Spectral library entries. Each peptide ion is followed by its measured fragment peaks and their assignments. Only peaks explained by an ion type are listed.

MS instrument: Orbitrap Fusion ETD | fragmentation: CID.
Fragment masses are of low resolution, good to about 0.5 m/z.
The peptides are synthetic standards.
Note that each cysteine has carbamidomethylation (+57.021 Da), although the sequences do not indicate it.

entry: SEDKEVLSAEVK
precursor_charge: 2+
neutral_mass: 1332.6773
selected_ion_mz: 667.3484
mz: [246.23, 446.21, 533.34, 534.36, 559.51, 571.28, 589.23, 590.19, 646.38, 647.35, 658.55, 688.32, 745.47, 746.46, 801.41, 802.48, 874.50, 875.47, 888.39, 959.44, 1002.52, 1088.53, 1089.52, 1187.59, 1188.55]
intensity: [1063, 665, 1676, 762, 4854, 662, 1307, 464, 2891, 911, 10000, 753, 2474, 981, 1003, 533, 3135, 1510, 622, 467, 576, 1849, 934, 1228, 732]
ann: ["y2", "y4", "y5", "y5 isotope", "y10++", "b5-H2O", "b5", "b5 isotope", "y6", "y6 isotope", "prec-H2O++", "b6", "y7", "y7 isotope", "b7", "b7 isotope", "y8", "y8 isotope", "b8", "b9", "y9", "b10", "b10 isotope", "b11", "b11 isotope"]
Match confidence: 0.99

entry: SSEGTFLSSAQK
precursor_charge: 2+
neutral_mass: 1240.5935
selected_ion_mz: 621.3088
mz: [346.18, 433.32, 434.34, 444.22, 462.20, 520.27, 521.28, 534.44, 609.33, 612.46, 633.32, 634.35, 704.27, 722.32, 780.39, 781.42, 791.29, 809.37, 881.41, 920.47, 938.46, 1067.53, 1068.44, 1095.55]
intensity: [303, 1902, 285, 616, 488, 2458, 677, 1343, 661, 10000, 1952, 403, 614, 746, 2290, 701, 440, 729, 540, 286, 1230, 647, 293, 837]
ann: ["y3", "y4", "y4 isotope", "b5-H2O", "b5", "y5", "y5 isotope", "y10++", "b6", "prec-H2O++", "y6", "y6 isotope", "b7-H2O", "b7", "y7", "y7 isotope", "b8-H2O", "b8", "y8", "y9-H2O", "y9", "y10", "y10 isotope", "b11"]
Match confidence: 0.90

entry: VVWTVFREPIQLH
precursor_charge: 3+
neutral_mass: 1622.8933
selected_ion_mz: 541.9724
mz: [171.16, 199.17, 476.19, 520.25, 567.37, 570.03, 585.40, 607.37, 608.37, 620.33, 704.63, 713.62, 763.14]
intensity: [429, 696, 1140, 1003, 315, 590, 201, 208, 103, 570, 825, 10000, 301]
ann: ["a2", "b2", "y11+++", "y8++", "b5-H2O", "y9++", "b5", "y5", "y5 isotope", "y10++", "y11-H2O++", "y11++", "y12++"]
Match confidence: 0.99

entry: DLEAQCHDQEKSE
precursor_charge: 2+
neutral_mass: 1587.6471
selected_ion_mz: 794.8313
mz: [358.28, 363.25, 429.26, 492.37, 602.28, 603.36, 604.35, 616.38, 620.23, 621.24, 671.89, 677.84, 680.65, 717.40, 721.45, 735.35, 737.46, 785.70, 854.40, 872.46, 873.30, 969.36, 970.38, 1032.40, 1033.36, 1097.45, 1098.47, 1143.50, 1160.54, 1161.59, 1208.44, 1209.46, 1226.42, 1227.44, 1231.55, 1232.50, 1354.66]
intensity: [889, 1541, 1143, 678, 740, 1190, 536, 3403, 1609, 826, 2112, 1074, 3264, 972, 8462, 2048, 5654, 10000, 1383, 1942, 620, 4170, 1364, 3059, 594, 2424, 577, 533, 714, 602, 598, 863, 6782, 3276, 1434, 543, 746]
ann: ["b3", "y3", "b4", "y4", "y5-H2O", "y5-NH3", "y5-NH3 isotope", "y10++", "y5", "y5 isotope", "y11-H2O++", "b11++", "y11++", "b6 or y6-H2O", "b12++", "y6", "y12++", "prec-H2O++", "b7", "y7", "y7 isotope", "b8", "b8 isotope", "y8", "y8 isotope", "b9", "b9 isotope", "y9-NH3", "y9", "y9 isotope", "b10-H2O", "b10-NH3", "b10", "b10 isotope", "y10", "y10 isotope", "b11"]
Match confidence: 0.99

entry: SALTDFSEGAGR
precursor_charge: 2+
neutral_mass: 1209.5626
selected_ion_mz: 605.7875
mz: [232.19, 272.12, 355.28, 360.21, 373.20, 470.32, 488.31, 489.28, 526.92, 576.31, 596.66, 617.40, 635.25, 704.37, 722.38, 723.35, 724.38, 838.37, 839.43, 851.39, 852.41, 939.43, 940.42, 979.42, 980.47, 1052.55]
intensity: [904, 1121, 553, 2189, 1257, 815, 1244, 1315, 5396, 2939, 10000, 795, 1082, 712, 585, 2844, 969, 3030, 1212, 1065, 508, 4221, 1627, 1053, 610, 527]
ann: ["y2", "b3", "b4-H2O", "y4", "b4", "b5-H2O or y9++", "b5", "y5", "y10++", "y6", "prec-H2O++", "b6-H2O", "b6", "b7-H2O", "b7", "y7", "y7 isotope", "y8", "y8 isotope", "b8", "b8 isotope", "y9", "y9 isotope", "b10", "b10 isotope", "y10"]
Match confidence: 0.99